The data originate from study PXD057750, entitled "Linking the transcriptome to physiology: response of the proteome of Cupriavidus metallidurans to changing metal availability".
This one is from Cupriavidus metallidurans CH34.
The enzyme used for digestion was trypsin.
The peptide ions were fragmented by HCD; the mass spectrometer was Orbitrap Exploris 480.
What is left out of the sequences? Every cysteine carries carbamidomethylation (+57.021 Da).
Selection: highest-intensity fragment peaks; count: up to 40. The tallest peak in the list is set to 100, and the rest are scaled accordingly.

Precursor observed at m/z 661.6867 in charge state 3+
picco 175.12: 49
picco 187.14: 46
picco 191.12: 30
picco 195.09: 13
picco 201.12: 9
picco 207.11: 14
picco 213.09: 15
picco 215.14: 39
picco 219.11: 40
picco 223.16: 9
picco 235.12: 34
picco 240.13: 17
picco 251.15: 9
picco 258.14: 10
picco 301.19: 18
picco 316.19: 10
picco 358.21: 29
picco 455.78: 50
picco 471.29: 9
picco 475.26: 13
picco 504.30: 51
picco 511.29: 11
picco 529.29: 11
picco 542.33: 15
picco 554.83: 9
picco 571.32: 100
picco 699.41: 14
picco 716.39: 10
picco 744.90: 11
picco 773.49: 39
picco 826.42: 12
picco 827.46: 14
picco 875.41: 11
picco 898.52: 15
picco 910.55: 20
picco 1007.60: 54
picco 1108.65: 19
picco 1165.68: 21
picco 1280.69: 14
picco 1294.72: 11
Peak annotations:
175.12 y1 +R
571.32 y5
699.41 y6 +K
827.46 y7 +Q
898.52 y8 +A
1108.65 y10 +PI
554.83 y10++
1165.68 y11 +G
1294.72 y12 +E
716.39 y13++ +H
744.90 y14++ +G
826.42 y15++ +Y
219.11 b2 +FA
875.41 b8
191.12 a2
Best match: FALYGHEGPIAQKPLADR, probability 99%
Chemical formula: C91H139N25O25
Precursor mass error: +0.4 ppm
Intensity explained: 40%
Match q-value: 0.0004
Source protein: Transcriptional regulator (Rmet_3937, Q1LGC1)
Termini: one end was not made by the enzyme